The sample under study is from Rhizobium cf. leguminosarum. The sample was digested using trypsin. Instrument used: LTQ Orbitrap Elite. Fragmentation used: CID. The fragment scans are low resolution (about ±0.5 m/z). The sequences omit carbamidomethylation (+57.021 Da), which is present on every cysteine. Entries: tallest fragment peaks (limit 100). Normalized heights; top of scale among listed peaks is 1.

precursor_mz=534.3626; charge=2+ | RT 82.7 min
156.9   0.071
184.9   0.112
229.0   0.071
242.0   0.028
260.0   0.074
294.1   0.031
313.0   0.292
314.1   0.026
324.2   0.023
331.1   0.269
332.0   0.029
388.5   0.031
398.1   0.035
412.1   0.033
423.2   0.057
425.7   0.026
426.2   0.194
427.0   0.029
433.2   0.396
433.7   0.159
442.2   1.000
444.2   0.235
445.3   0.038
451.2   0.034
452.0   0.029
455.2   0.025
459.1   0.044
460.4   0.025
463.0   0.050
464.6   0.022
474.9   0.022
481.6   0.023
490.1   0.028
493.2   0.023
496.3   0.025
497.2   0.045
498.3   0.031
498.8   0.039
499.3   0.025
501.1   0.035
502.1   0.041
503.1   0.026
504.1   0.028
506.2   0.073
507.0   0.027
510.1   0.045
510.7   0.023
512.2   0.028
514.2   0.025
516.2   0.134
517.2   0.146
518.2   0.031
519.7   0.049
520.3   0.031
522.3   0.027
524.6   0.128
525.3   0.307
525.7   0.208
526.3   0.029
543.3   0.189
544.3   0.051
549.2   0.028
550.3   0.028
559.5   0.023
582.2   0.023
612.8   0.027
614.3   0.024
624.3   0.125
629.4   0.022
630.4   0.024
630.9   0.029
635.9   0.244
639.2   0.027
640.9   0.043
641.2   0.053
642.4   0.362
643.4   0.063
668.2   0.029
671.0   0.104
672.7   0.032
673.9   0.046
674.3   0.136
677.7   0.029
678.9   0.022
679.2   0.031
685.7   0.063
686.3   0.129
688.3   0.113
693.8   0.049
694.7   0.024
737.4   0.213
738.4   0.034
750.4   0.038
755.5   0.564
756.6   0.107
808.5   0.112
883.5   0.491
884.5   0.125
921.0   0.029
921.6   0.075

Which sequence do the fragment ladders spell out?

The precursor at m/z 534.3626 with charge 2+ has a neutral mass of 1066.711 Da.

Stepping through the y ions from the C-terminus, beginning from water plus a proton (19.018):
y(n) 331.1: +312.1 = possibly R + R
y(n) 444.2: +113.1 = L/I
y(n) 543.3: +99.1 = V
y(n) 642.4: +99.1 = V
y(n) 755.5: +113.1 = L/I
y(n) 883.5: +128.0 = K/Q
The whole peptide (MH+) lies 184.2 above the last y ion, matching possibly A + L/I, or P + S

b series, reading in from the N-terminus, initial value a proton (1.007):
b2 184.9: +183.9 = possibly A + L/I, or P + S
b3 313.0: +128.1 = K/Q
b4 426.2: +113.2 = L/I
b6 624.3: +198.1 = possibly P + T, or V + V
b7 737.4: +113.1 = L/I
b8 808.5: +71.1 = A
b9 921.6: +113.1 = L/I
MH+ minus water minus the last b ion: 128.1 = K/Q

Reading, N- to C-terminus: {183.9}(K/Q)LVVLAL(K/Q) (unresolved stretches are given as masses). Mass does not tell L from I, so L stands for either.

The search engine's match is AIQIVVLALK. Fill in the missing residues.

AI accounts for the 183.9 gap (calc. 184.121).
The peptide's calculated mass is 1066.711 Da.

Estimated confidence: 99%
Fragment assignments: 331.1 (y3); 444.2 (y4); 543.3 (y5); 642.4 (y6); 755.5 (y7); 883.5 (y8); 442.2 (y8²⁺); 184.9 (b2); 313.0 (b3); 426.2 (b4); 624.3 (b6); 737.4 (b7); 808.5 (b8); 921.6 (b9); 427.0 (b4 13C); 445.3 (y4 13C); 544.3 (y5 13C); 643.4 (y6 13C); 756.6 (y7 13C); 884.5 (y8 13C)